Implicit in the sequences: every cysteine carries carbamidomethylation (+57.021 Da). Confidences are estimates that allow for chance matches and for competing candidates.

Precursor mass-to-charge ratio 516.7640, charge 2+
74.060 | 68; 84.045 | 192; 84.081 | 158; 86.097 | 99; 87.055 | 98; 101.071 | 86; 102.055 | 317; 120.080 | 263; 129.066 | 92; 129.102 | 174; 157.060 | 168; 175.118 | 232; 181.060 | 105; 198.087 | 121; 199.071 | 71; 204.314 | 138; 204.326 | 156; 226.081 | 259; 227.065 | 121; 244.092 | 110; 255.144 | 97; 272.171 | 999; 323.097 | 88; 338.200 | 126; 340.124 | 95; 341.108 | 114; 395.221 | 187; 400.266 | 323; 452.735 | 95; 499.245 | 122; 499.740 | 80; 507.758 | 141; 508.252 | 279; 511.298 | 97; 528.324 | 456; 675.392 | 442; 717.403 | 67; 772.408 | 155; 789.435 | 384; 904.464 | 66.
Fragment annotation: 175.118 y1+; 272.171 y2+; 400.266 y3+; 528.324 y4+; 675.392 y5+; 338.200 y5++; 789.435 y6+; 395.221 y6++; 244.092 b2+; 255.144 y2-NH3+; 511.298 y4-NH3+; 772.408 y6-NH3+; 226.081 b2-H2O+; 227.065 b2-NH3+; 340.124 b3-H2O+; 341.108 b3-NH3+; 102.055 a1+; 507.758 prec-H2O++; 508.252 prec-NH3++; 84.045 Imm-Q-NH3; 84.081 Imm-K-NH3; 87.055 Imm-N; 101.071 Imm-Q; 120.080 Imm-F
ID: (ac)-SNNFQKPR
Conf.: more likely than not
Other possibilities: none close

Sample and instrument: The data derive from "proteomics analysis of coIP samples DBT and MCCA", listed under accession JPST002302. organism=Mus musculus. Heart lysates in RIPA buffer immunoprecipitated with anti-DBT, anti-MCCA or IgG on protein G beads; tryptic peptides analysed label-free by nanoLC C18 on Q Exactive HF, positive ESI, data-dependent acquisition. Recorded for this sample: treatment: anti-MCCA antibody pull-down. Protease for the digest: trypsin. How were the ions fragmented? By HCD.